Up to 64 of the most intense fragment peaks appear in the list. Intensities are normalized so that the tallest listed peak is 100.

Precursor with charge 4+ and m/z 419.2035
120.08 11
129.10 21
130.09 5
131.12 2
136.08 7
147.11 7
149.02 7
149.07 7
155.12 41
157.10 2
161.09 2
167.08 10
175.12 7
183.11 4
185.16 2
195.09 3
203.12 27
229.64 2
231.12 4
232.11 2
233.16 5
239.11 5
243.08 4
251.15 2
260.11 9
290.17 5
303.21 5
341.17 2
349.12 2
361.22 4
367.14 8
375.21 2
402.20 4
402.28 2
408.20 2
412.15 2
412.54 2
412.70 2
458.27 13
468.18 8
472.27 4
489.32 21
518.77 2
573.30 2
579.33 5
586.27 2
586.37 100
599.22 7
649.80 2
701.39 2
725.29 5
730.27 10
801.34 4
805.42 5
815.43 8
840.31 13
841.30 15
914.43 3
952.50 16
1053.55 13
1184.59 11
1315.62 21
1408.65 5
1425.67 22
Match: VMQMMTHNDPSVRK 0.99
Modifications: none; Mass error: +0.1 ppm; Matched intensity: 58%; Backbone bonds with an ion: 12 of 13
Peak annotations:
120.08 11 n/a
129.10 21 y(1)-H2O
130.09 5 y(1)-NH3
131.12 2 n/a
136.08 7 n/a
147.11 7 y(1)
149.02 7 n/a
149.07 7 n/a
155.12 41 n/a
157.10 2 n/a
161.09 2 n/a
167.08 10 n/a
175.12 7 n/a
183.11 4 n/a
185.16 2 n/a
195.09 3 n/a
203.12 27 a(2)
229.64 2 n/a
231.12 4 b(2)
232.11 2 MQ-CO internal
233.16 5 n/a
239.11 5 TH internal
243.08 4 n/a
251.15 2 n/a
260.11 9 MQ internal
290.17 5 n/a
303.21 5 y(2)
341.17 2 n/a
349.12 2 n/a
361.22 4 n/a
367.14 8 HND internal
375.21 2 n/a
402.20 4 n/a
402.28 2 y(3)
408.20 2 n/a
412.15 2 n/a
412.54 2 n/a
412.70 2 n/a
458.27 13 n/a
468.18 8 THND internal
472.27 4 n/a
489.32 21 y(4)
518.77 2 y(9)-NH3++
573.30 2 n/a
579.33 5 n/a
586.27 2 n/a
586.37 100 y(5)
599.22 7 n/a
649.80 2 y(11)-NH3++
701.39 2 y(6)
725.29 5 n/a
730.27 10 n/a
801.34 4 n/a
805.42 5 n/a
815.43 8 y(7)
840.31 13 n/a
841.30 15 n/a
914.43 3 n/a
952.50 16 y(8)
1053.55 13 y(9)
1184.59 11 y(10)
1315.62 21 y(11)
1408.65 5 n/a
1425.67 22 y(12)-H2O

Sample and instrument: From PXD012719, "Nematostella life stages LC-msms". Organism: Nematostella vectensis. Digestion was done with trypsin. The peptides were measured on Q Exactive. The software merged each recognised isotope cluster into one peak at charge 1.